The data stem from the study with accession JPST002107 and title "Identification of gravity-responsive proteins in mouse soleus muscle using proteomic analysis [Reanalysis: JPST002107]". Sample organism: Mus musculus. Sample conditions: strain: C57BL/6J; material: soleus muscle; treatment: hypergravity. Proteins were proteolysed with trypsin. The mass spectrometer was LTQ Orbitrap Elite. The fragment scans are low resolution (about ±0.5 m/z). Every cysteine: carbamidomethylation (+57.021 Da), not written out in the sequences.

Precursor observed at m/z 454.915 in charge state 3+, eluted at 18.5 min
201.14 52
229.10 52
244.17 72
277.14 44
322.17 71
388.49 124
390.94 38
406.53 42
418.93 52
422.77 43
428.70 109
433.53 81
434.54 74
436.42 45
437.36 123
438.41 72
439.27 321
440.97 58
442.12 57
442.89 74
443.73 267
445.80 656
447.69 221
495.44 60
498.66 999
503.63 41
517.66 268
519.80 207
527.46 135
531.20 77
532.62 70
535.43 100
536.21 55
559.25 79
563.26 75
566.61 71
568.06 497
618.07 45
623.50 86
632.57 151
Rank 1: VETKQEEIMKK, probability 99%
Modified residues: none | Bonds covered: 4 of 10 | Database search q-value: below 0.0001 | Source protein: Caveolae-associated protein 4 (Cavin4, A2AMM0) | Protein positions: 117-127
Ions assigned:
201.14 52 a(2)
229.10 52 b(2)
244.17 72 n/a
277.14 44 n/a
322.17 71 n/a
388.49 124 n/a
390.94 38 n/a
406.53 42 n/a
418.93 52 n/a
422.77 43 b(7)^2
428.70 109 n/a
433.53 81 n/a
434.54 74 n/a
436.42 45 n/a
437.36 123 n/a
438.41 72 n/a
439.27 321 n/a
440.97 58 n/a
442.12 57 n/a
442.89 74 n/a
443.73 267 n/a
445.80 656 n/a
447.69 221 n/a
495.44 60 n/a
498.66 999 n/a
503.63 41 n/a
517.66 268 y(8)^2
519.80 207 n/a
527.46 135 n/a
531.20 77 n/a
532.62 70 n/a
535.43 100 n/a
536.21 55 n/a
559.25 79 n/a
563.26 75 n/a
566.61 71 n/a
568.06 497 y(9)^2
618.07 45 n/a
623.50 86 y(10)-H2O^2
632.57 151 y(10)^2